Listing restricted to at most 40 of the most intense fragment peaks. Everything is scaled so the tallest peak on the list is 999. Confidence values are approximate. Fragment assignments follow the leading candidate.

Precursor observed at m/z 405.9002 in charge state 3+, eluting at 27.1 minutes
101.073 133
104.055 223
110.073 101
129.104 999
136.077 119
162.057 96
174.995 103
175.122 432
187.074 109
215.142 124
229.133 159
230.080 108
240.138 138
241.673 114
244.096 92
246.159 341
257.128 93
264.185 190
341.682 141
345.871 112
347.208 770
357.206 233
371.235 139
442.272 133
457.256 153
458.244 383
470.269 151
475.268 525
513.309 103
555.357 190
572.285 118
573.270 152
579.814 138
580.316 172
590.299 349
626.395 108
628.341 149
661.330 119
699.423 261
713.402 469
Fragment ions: 175.122 = y1, 246.159 = y2, 347.208 = y3, 475.268 = y4, 590.299 = y5, 661.330 = y6, 371.235 = b3, 555.357 = b5, 626.395 = b6, 229.133 = y2-NH3, 457.256 = y4-H2O, 458.244 = y4-NH3, 572.285 = y5-H2O, 573.270 = y5-NH3, 187.074 = internal AD, 244.096 = internal DQ, 442.272 = internal KELA, 101.073 = immonium Q
First choice: IKELAADQTAR (0.95)
Monoisotopic mass: 1214.6619 Da; Error: +13.9 ppm; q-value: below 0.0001; Measured neutral mass: 1214.679 Da; Order not shown by the fragments: I1-E3, L4-A5

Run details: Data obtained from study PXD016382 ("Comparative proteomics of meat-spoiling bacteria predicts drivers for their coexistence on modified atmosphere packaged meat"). Sample conditions: material: bacterial cells; medium: meat simulation medium; time: exponential growth phase. The protease here was trypsin. Acquired on Q Exactive HF-X with HCD.